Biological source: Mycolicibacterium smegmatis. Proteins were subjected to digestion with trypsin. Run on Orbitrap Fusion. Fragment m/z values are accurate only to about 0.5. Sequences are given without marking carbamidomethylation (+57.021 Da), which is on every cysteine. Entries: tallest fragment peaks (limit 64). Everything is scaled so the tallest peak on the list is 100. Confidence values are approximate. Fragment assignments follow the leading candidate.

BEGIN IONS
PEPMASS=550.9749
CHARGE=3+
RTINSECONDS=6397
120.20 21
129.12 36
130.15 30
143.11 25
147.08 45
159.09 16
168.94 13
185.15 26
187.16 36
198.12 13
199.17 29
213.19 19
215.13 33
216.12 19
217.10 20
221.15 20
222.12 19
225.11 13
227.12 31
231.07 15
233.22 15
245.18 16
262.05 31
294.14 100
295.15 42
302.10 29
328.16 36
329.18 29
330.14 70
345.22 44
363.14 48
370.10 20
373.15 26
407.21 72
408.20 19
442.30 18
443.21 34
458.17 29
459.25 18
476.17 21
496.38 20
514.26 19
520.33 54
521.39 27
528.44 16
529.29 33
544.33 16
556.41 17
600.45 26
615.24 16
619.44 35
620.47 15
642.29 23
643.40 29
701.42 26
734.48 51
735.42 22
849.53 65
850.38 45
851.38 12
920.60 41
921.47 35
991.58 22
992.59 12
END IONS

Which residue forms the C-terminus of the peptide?
K, lysine.

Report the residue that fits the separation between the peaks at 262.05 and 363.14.
The gap equals 101.09 and corresponds to threonine (T), which has a residue mass of 101.05.

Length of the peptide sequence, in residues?
It contains 15 residues.

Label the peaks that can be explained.
y1 at 147.08 | y2 at 294.14 | y3 at 407.21 | y4 at 520.33 | y5 at 619.44 | y6 at 734.48 | y7 at 849.53 | y8 at 920.60 | y9 at 991.58 | y9 2+ at 496.38 | b2 at 262.05 | b3 at 363.14 | b4 at 476.17 | y1-H2O at 129.12 | b4-H2O at 458.17 | b6-H2O at 642.29 | y3 isotope at 408.20 | y5 isotope at 620.47 | y6 isotope at 735.42 | y7 isotope at 850.38 | y9 isotope at 992.59

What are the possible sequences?
- FNTLLAAADDVLLFK (0.99)

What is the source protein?
Glutamine synthetase (glnA, A0R079), residues 232 to 246.

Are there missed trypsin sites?
No site was missed.

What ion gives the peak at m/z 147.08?
The ion y1 gives the peak at m/z 147.08; it corresponds to the last residue (K), charge 1+.

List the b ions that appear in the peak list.
b2, b3 and b4.